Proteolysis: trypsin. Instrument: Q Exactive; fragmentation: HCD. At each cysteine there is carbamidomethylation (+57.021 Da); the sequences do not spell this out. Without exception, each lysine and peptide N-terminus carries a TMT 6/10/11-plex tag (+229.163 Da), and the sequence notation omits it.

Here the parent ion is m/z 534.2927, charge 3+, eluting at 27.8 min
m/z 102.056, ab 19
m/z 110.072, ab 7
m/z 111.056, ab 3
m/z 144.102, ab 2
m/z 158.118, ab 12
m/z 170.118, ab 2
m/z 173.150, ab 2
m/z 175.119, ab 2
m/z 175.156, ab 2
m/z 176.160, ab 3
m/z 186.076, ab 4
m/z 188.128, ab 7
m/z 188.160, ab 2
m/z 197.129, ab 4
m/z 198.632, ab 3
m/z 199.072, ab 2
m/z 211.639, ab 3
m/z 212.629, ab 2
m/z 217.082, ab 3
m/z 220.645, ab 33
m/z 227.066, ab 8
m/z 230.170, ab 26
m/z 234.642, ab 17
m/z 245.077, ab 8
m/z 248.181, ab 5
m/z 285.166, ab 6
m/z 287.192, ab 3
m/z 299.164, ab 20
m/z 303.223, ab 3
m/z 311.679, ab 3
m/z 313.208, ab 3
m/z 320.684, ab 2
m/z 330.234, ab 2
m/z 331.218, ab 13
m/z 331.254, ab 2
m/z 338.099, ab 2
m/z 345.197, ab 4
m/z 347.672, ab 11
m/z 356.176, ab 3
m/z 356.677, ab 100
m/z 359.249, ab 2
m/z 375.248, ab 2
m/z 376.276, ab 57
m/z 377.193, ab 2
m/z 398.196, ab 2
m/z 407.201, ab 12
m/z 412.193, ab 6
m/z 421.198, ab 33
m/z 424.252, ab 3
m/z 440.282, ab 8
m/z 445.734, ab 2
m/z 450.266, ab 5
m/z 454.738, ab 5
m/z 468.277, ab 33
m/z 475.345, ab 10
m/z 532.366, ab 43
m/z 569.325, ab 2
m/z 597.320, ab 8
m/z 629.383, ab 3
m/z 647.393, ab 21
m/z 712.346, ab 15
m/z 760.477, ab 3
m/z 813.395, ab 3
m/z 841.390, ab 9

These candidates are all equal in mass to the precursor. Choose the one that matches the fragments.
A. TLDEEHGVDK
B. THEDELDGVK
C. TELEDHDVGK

Candidate B.

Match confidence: high, 99%
Ion assignments: 356.677 (b4 2+); 376.276 (y1); 532.366 (y3); 468.277 (b2); 421.198 (b5 2+); 230.170 (cleaved tag); 647.393 (y4); 299.164 (b3 2+); 102.056 (E immonium); 234.642 (b2 2+); 712.346 (b4); 331.218 (b1); 347.672 (b4-H2O 2+); 475.345 (y2); 841.390 (b5); 440.282 (a2); 597.320 (b3); 227.066 (internal-ED-H2O); 245.077 (internal-ED); 110.072 (H immonium); 412.193 (b5-H2O 2+); 450.266 (b2-H2O); 217.082 (internal-ED-CO); 629.383 (y4-H2O); 760.477 (y5); 303.223 (a1); 813.395 (a5); 569.325 (a3); 359.249 (y1-NH3)